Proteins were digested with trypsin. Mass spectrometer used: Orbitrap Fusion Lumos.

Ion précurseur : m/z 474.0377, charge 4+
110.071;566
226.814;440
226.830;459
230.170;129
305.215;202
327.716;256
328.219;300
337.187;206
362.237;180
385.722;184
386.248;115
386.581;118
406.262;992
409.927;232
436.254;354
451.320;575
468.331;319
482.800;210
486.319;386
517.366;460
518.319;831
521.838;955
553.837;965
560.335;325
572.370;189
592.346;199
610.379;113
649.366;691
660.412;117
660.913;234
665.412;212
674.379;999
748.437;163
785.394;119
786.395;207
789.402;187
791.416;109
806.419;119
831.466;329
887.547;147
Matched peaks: y1 +K[TMTpro] 451.320 | y5^2 482.800 | y6^2 +A 518.319 | y7^2 +A 553.837 | y8^2 +I 610.379 | b1 +[TMTpro]-T 406.262 | b3 +PG 560.335 | b4 +N 674.379 | y6-CH4SO^2 486.319 | y7-CH4SO^2 521.838 | whole tag 305.215
Possible sequences:
1) [TMTpro]-TPGNIAAIRPM[Oxidation]K[TMTpro] (0.99)
Modified residues: a TMTpro tag on the N-terminus, oxidation on M11 and a TMTpro tag on K12; Precursor mass error: +2.9 ppm; Intensity explained: 47%; Backbone bonds with an ion: 7 of 11; Measured neutral mass: 1892.122 Da